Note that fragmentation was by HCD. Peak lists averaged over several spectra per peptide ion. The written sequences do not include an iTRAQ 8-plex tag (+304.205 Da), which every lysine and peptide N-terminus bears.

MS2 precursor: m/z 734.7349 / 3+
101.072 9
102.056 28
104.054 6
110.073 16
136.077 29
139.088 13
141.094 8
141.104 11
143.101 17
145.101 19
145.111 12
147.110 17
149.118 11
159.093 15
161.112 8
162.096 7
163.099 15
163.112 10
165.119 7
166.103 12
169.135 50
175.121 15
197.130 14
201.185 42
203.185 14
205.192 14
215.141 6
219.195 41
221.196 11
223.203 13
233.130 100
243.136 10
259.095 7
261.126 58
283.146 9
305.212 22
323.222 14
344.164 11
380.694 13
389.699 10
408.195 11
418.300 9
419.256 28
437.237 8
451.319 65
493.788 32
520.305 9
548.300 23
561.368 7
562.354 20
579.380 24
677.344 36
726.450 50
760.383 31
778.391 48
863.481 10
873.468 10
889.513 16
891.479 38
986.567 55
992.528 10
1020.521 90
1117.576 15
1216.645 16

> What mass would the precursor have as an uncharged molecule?
2201.183 Da, which is the difference m/z − 1.00728 multiplied by 3.

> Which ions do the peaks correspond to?
451.32 [y1+]; 579.38 [y2+]; 726.45 [y3+]; 889.51 [y4+]; 986.57 [y5+]; 493.79 [y5++]; 419.26 [b1+]; 548.30 [b2+]; 677.34 [b3+]; 778.39 [b4+]; 891.48 [b5+]; 1020.52 [b6+]; 1117.58 [b7+]; 1216.65 [b8+]; 561.37 [y2-H2O+]; 562.35 [y2-NH3+]; 760.38 [b4-H2O+]; 873.47 [b5-H2O+]; 520.31 [a2+]; 863.48 [a5+]; 992.53 [a6+]; 169.14 [internal PV-CO]; 197.13 [internal PV]; 215.14 [internal TL]; 233.13 [internal PY-CO]; 243.14 [internal LE]; 259.10 [internal EE]; 261.13 [internal PY]; 408.20 [internal PYF]; 101.07 [immonium Q]; 102.06 [immonium E]; 136.08 [immonium Y]; 305.21 [tag ion]

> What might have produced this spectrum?
NEETLEPVPYFQK
Reliability: 99%

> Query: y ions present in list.
y1, y2, y3, y4 and y5.

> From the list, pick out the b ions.
b1, b2, b3, b4, b5, b6, b7 and b8.

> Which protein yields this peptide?
Uracil phosphoribosyltransferase (upp, P0A8F0), residues 104 to 116.

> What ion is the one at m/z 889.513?
Peak at m/z 889.513, assigned y4+: the last 4 residues (YFQK), charge 1+.